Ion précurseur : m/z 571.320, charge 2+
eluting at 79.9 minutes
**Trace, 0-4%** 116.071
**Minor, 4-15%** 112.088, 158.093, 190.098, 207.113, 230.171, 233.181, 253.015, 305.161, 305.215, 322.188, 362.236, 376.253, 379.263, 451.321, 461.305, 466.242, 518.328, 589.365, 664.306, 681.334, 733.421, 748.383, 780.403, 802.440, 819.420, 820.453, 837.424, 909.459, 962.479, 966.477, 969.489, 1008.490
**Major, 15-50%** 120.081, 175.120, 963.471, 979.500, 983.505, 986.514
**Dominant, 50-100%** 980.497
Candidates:
* [TMTpro]-GVGASGSFR - firm, 99%
Bonds covered: 8 of 8
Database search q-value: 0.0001
Annotated peaks:
112.088: immonium R-17
120.081: immonium F
158.093: y1-17
175.120: y1
305.161: y2-17
305.215: cleaved tag
322.188: y2
362.236: b1
461.305: b2
466.242: y4
518.328: b3
589.365: b4
664.306: y7-17
681.334: y7
733.421: b6
780.403: y8
802.440: b7-18
820.453: b7

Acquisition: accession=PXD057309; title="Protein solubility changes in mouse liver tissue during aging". Species: Mus musculus. Cleaved with trypsin. Instrument: Orbitrap Exploris 480, HCD.